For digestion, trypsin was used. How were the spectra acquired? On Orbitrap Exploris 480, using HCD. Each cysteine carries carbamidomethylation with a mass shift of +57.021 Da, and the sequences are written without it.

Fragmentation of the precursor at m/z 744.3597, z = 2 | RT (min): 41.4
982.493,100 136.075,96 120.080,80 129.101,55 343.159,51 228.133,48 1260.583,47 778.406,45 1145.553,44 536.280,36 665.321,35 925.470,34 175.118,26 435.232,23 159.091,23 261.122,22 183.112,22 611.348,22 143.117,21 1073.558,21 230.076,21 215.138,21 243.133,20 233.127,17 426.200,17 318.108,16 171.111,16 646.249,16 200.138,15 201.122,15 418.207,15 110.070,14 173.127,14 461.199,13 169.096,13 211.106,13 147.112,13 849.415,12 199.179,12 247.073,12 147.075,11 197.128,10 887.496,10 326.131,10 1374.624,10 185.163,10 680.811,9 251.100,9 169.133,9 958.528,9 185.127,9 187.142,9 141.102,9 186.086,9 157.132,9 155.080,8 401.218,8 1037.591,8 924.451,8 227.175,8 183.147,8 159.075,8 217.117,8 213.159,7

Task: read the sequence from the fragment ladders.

The precursor appears at m/z 744.3597 with charge 2+; its neutral mass is 1486.705 Da.

The y-ion series, read from the C-terminus, with a start of 19.018 (water plus a proton):
y1 175.118: +156.100 = R
y3 435.232: +260.114 = maybe L/I + M(+15.99), or P + Y; order not shown
y4 536.280: +101.048 = T
y5 665.321: +129.041 = E
y6 778.406: +113.085 = L/I
y7 925.470: +147.064 = F
y8 982.493: +57.023 = G
y9 1145.553: +163.060 = Y
y10 1260.583: +115.030 = D
y11 1374.624: +114.041 = N
Gap from the last y ion to MH+: 113.09 = L/I

b ladder (N-terminus first), start = proton (1.007):
b2 228.133: +227.126 = maybe A + R, or L/I + N, or Q + V; order not shown
b3 343.159: +115.026 = D

Partial sequence: LNDYGFLET{260.114}R. I and L are not distinguished.

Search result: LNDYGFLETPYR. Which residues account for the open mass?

260.114: PY, 260.116 by calculation
Total: 1486.709 Da calculated, 1486.705 Da from the precursor.

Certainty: 0.99
Matched peaks: 120.080 -> F immonium, 136.075 -> Y immonium, 175.118 -> y1, 200.138 -> a2, 211.106 -> b2-NH3, 215.138 -> LE-CO internal, 228.133 -> b2, 230.076 -> ND internal, 233.127 -> PY-CO internal, 243.133 -> LE internal, 261.122 -> PY internal, 326.131 -> b3-NH3, 343.159 -> b3, 418.207 -> y3-NH3, 435.232 -> y3, 536.280 -> y4, 665.321 -> y5, 778.406 -> y6, 925.470 -> y7, 982.493 -> y8, 1145.553 -> y9, 1260.583 -> y10, 1374.624 -> y11